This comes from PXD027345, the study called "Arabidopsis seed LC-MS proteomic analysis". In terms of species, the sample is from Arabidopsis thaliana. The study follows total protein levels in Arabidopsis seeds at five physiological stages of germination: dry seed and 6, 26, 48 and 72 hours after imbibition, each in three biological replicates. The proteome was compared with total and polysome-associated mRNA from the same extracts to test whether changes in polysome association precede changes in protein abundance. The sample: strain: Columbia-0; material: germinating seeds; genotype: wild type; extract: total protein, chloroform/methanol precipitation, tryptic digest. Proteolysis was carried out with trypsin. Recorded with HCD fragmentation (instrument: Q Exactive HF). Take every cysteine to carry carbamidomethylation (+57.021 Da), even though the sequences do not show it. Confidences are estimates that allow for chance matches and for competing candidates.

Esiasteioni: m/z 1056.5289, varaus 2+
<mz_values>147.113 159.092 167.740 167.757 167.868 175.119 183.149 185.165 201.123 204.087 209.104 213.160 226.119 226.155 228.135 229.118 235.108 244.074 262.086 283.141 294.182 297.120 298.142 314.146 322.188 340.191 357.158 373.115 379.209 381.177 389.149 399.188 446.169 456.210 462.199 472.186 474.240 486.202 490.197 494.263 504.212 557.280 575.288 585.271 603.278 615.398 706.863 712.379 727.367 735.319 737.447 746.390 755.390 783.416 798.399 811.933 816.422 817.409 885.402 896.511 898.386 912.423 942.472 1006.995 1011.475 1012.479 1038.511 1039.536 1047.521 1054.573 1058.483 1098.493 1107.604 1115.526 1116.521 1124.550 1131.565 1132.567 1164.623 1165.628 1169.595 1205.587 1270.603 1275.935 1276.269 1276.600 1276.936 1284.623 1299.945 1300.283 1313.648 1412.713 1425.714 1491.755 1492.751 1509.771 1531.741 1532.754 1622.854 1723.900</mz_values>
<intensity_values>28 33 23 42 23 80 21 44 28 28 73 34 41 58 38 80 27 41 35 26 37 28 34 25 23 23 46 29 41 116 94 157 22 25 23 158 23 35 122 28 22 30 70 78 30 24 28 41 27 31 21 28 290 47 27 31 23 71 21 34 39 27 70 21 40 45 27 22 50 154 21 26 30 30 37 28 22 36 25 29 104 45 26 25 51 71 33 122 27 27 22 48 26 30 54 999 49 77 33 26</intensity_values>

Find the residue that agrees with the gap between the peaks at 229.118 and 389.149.
With a residue mass of 160.031, cysteine (C) with carbamidomethylation matches the gap of 160.031.

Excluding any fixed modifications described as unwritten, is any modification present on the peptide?
Modifications to report: none.

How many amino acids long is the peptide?
Its length is 19 residues.

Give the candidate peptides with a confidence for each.
VECTIPKDDGTLASFVGFR
ID confidence: almost certain

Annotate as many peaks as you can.
1509.771: y14; 755.390: y14++; 472.186: b4-H2O; 1054.573: y10; 490.197: b4; 1284.623: y12; 1169.595: y11; 389.149: b3; 229.118: b2; 175.119: y1; 585.271: b5-H2O; 942.472: y17++; 575.288: a5; 226.155: PK internal; 1492.751: y14-NH3; 1047.521: precursor-H2O++; 1412.713: y13; 783.416: y7; 712.379: y6; 379.209: y3; 244.074: CT-H2O internal; 262.086: CT internal; 1622.854: y15; 811.933: y15++; 603.278: b5; 1491.755: y14-H2O; 746.390: y14-H2O++; 706.863: y13++; 201.123: a2; 235.108: SF internal; 1723.900: y16; 456.210: PKDD internal; 462.199: a4; 322.188: y2; 504.212: ECTI internal; 1006.995: y18++; 1058.483: b9